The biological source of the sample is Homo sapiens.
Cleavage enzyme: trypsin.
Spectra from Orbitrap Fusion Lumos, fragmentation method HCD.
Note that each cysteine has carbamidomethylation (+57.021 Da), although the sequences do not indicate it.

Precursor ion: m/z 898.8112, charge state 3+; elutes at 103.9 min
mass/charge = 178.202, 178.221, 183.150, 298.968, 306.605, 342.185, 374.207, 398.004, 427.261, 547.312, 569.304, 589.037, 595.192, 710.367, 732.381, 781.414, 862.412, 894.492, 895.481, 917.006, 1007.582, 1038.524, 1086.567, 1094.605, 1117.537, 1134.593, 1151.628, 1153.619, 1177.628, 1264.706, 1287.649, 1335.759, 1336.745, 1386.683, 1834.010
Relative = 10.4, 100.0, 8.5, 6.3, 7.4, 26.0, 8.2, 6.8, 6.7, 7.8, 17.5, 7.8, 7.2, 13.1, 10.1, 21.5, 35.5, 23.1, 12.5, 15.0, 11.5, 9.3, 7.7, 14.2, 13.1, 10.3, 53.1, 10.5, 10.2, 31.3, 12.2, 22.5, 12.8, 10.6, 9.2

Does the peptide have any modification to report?
Yes. On the peptide: a diglycine remnant of ubiquitin on K12.

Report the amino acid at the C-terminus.
That is lysine (K).

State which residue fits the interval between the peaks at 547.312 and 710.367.
The match is tyrosine (Y): gap 163.055, residue mass 163.063.

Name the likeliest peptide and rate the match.
MPIYGTAQPSAK(gg)ALGSILAYLTDAK
Certainty: secure

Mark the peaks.
342.185 = b3, 374.207 = int. PIY, 547.312 = y5, 569.304 = int. PSAK(gg)A, 710.367 = y6, 781.414 = y7, 862.412 = b8, 894.492 = y8, 917.006 = y17++, 1007.582 = y9, 1086.567 = y21-H2O++, 1094.605 = y10, 1117.537 = b11, 1134.593 = y11-NH3, 1151.628 = y11, 1264.706 = y12, 1335.759 = y13

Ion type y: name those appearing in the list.
y5, y6, y7, y8, y9, y10, y11, y12, y13 and y17.

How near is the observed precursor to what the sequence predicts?
Referenced to the computed m/z of 898.8106, the error is +0.7 ppm.

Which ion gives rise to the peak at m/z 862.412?
What appears at m/z 862.412 is b8, namely the first 8 residues (MPIYGTAQ), charge 1+.